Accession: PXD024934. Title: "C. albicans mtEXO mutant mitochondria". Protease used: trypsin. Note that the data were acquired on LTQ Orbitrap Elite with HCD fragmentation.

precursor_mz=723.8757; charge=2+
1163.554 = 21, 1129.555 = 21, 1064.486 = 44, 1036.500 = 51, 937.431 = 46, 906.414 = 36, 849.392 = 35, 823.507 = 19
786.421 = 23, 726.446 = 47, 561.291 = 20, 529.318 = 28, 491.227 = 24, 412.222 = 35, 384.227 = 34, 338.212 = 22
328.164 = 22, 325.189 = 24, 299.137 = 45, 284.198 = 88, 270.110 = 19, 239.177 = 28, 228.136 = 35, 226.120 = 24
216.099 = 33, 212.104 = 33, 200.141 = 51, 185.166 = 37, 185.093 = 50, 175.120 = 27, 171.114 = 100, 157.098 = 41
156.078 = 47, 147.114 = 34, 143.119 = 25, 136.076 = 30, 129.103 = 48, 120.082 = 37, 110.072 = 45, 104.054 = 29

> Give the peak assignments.
y1+ 156.078, y3+ 328.164, y4+ 491.227, y8+ 849.392, y9+ 906.414, y11+ 1064.486, y12+ 1163.554, b2+ 171.114, b3+ 284.198, a2+ 143.119, internal GPG 212.104, internal GTG 216.099, immonium H 110.072, immonium F 120.082, immonium Y 136.076

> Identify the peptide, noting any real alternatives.
VAIVGTGPGGFYTAH
Est. probability: 99%

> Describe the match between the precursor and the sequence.
The deviation from the calculated m/z of 723.8724 is +4.5 ppm.